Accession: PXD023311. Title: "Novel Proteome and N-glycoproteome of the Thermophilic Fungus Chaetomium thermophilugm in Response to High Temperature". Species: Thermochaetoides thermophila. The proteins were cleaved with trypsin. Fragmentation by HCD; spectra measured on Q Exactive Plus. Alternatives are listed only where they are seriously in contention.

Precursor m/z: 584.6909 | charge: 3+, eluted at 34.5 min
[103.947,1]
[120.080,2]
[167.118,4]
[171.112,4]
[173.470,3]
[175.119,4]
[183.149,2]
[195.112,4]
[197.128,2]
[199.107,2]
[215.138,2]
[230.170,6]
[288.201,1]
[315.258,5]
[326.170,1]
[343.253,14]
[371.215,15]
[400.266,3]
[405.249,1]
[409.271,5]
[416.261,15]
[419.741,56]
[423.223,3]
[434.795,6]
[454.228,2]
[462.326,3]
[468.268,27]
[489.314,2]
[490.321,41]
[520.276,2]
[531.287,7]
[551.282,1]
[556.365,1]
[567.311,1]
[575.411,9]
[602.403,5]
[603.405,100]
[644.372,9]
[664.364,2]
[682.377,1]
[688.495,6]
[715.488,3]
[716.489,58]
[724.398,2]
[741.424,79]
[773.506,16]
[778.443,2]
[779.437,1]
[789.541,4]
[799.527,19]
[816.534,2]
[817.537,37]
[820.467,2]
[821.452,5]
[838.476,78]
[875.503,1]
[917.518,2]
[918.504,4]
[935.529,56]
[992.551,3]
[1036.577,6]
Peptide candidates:
1) (tmt)-IFLITPPPLDQIR (99%)
Modified residues: a TMT 6/10/11-plex tag on the N-terminus; Molecular formula: C81[13C]4H139N18[15N]O20; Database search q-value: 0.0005; Source protein: SGNH hydrolase-type esterase domain-containing protein (CTHT_0024070, G0S548); Protein positions: 121-133; Organism: Chaetomium thermophilum; Residues whose order the peaks leave open: none
Assignments: b3 = 603.405, y6 = 741.424, y7 = 838.476, b4 = 716.489, y8 = 935.529, y7++ = 419.741, b2 = 490.321, b5 = 817.537, y8++ = 468.268, b5-H2O = 799.527, y3 = 416.261, y6++ = 371.215, b1 = 343.253, y5 = 644.372, a3 = 575.411, y4 = 531.287, a4 = 688.495, y9 = 1036.577, intact tag = 230.170, y7-NH3 = 821.452, a1 = 315.258, int(PP) = 195.112, int(TP-CO) = 171.112, y1 = 175.119, a5 = 789.541, y8-NH3 = 918.504, int(PP-CO) = 167.118, int(PPLD) = 423.223, a2 = 462.326, y7-H2O = 820.467, int(PLDQ) = 454.228, y6-NH3 = 724.398, int(PPLDQI) = 664.364, int(TP) = 199.107, int(IT-H2O) = 197.128, int(PPPLD) = 520.276, y8-H2O = 917.518, int(IT) = 215.138, immonium F = 120.080, int(PPLDQ) = 551.282, y2 = 288.201, int(PLD) = 326.170, int(PLDQI) = 567.311, int(PPPL) = 405.249